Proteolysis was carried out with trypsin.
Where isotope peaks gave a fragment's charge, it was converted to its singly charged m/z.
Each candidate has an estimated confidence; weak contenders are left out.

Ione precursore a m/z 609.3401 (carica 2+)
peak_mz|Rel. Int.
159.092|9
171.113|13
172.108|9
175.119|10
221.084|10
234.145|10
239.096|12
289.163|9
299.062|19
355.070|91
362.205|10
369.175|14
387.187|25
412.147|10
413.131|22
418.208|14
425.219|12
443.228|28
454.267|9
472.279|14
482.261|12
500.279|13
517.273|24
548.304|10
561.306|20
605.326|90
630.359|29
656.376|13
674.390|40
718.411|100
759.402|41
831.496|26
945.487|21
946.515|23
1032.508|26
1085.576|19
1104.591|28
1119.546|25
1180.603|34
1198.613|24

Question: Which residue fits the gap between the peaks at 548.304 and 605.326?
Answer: Gap of 57.022 observed, consistent with residue mass 57.021 for glycine (G).

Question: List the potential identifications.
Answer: LGTDILGSVQSK (99%)

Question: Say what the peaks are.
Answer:
y2 234.15
y3 362.21
y5 548.30
y6 605.33
y7 718.41
y8 831.50
y9 946.52
y11 1104.59
b2 171.11
b4 387.19
b4-H2O 369.18
b5-H2O 482.26

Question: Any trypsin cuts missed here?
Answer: None.

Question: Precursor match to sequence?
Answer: The deviation from the calculated m/z of 609.3404 is -0.5 ppm.